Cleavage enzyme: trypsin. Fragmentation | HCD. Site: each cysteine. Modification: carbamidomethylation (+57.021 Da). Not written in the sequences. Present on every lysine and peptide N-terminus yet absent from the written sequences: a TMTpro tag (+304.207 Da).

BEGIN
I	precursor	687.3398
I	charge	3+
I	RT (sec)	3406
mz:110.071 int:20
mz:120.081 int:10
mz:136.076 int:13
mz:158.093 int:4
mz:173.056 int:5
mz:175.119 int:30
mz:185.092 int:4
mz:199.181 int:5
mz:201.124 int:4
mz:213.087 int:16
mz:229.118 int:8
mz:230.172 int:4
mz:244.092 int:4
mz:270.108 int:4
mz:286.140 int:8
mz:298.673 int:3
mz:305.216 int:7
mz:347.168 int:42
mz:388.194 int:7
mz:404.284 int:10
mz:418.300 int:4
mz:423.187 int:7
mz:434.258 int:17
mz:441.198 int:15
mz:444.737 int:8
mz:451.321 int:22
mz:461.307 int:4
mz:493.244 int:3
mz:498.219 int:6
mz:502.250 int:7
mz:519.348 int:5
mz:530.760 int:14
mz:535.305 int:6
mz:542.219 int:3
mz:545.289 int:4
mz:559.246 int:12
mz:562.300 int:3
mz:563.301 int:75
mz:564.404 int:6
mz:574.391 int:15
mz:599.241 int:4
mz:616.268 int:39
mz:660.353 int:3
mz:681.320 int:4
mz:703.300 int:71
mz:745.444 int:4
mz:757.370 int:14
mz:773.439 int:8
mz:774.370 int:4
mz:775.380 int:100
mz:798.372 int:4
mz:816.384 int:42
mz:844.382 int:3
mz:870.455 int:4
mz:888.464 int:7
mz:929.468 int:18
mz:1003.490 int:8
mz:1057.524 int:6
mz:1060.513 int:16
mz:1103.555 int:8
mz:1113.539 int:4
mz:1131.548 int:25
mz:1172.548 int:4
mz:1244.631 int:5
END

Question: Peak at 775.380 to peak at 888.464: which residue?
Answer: The gap equals 113.084 and corresponds to leucine or isoleucine (L/I), which has a residue mass of 113.084.

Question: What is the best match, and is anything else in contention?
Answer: EEPDLDGALLSGPDGDR
Reliability: 0.99

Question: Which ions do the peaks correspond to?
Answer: 158.093 (y1-17); 173.056 (int. DG); 175.119 (y1); 185.092 (int. PD-28); 201.124 (int. LS); 213.087 (int. PD); 229.118 (int. DL); 244.092 (int. DGA); 270.108 (int. GPD); 286.140 (int. LDG); 305.216 (whole tag); 347.168 (y3); 434.258 (b1); 441.198 (int. PDLD); 498.219 (int. PDLDG); 535.305 (a2); 542.219 (y5-17); 545.289 (b2-18); 559.246 (y5); 563.301 (b2); 599.241 (y6-17); 616.268 (y6); 660.353 (b3); 703.300 (y7); 757.370 (b4-18); 775.380 (b4); 798.372 (y8-18); 816.384 (y8); 870.455 (b5-18); 888.464 (b5); 929.468 (y9); 1003.490 (b6); 1057.524 (y11); 1060.513 (b7); 1103.555 (a8); 1113.539 (b8-18); 1131.548 (b8); 1172.548 (y12); 1244.631 (b9)

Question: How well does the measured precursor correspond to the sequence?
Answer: The mass error is -2.6 ppm, as the calculated m/z is 687.3416.

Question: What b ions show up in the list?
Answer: b1, b2, b3, b4, b5, b6, b7, b8 and b9.

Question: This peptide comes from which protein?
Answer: Zinc finger and BTB domain-containing protein 10 (ZBTB10, Q96DT7), residues 618 to 634.